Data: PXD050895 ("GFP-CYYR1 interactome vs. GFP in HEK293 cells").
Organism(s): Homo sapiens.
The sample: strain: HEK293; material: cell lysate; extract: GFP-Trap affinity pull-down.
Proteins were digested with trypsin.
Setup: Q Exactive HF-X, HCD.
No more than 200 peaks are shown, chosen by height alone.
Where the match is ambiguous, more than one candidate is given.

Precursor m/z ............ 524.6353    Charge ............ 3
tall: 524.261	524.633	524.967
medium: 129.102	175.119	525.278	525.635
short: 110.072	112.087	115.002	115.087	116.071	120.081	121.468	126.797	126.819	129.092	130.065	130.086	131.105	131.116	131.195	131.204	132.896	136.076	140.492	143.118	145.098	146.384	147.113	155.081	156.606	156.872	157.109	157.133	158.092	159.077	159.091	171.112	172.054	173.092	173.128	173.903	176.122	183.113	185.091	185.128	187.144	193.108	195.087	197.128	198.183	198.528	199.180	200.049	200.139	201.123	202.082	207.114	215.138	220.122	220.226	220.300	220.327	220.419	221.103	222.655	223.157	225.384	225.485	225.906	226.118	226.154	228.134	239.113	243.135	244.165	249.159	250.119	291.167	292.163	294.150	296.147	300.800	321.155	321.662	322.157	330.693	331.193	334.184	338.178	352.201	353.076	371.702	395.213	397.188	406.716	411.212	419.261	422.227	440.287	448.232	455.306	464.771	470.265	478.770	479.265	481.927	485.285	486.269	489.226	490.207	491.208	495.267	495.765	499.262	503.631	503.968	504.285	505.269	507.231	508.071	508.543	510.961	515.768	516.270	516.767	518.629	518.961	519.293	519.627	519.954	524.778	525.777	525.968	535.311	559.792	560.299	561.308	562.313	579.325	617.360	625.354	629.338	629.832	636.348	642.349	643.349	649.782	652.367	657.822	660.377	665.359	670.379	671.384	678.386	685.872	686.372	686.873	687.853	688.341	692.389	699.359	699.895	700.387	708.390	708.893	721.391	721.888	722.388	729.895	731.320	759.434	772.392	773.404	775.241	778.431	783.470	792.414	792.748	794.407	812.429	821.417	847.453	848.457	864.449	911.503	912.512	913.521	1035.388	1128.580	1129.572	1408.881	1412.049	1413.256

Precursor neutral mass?
Mass (neutral) 1570.884 Da, computed as (m/z − 1.00728) × 3.

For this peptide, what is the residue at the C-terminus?
R = arginine.

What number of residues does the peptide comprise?
13 residues long.

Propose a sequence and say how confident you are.
LAIRESIESEIRR (confidence 0.99)

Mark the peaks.
R-17 immonium 112.087 | y1-18 157.109 | a2 157.133 | y1-17 158.092 | y1 175.119 | y1+i 176.122 | b2 185.128 | y3^2 222.655 | y3^2+i 223.157 | y5^2 330.693 | y5^2+i 331.193 | y6^2 395.213 | y8-18^2 486.269 | y8^2 495.267 | y8^2+i 495.765 | p-18^3 518.629 | p-17^3 518.961 | p-17^3+i 519.293 | p-17^3+2i 519.627 | p^3 524.633 | p^3+i 524.967 | y9^2 559.792 | y5-17 643.349 | y5 660.377 | y11-17^2 685.872 | y11-17^2+i 686.372 | y11-17^2+2i 686.873 | y12-17^2 721.391 | y12-17^2+i 721.888 | y12-17^2+2i 722.388 | y6-17 772.392 | b7 783.470 | b8 912.512 | b8+i 913.521 | b10 1128.580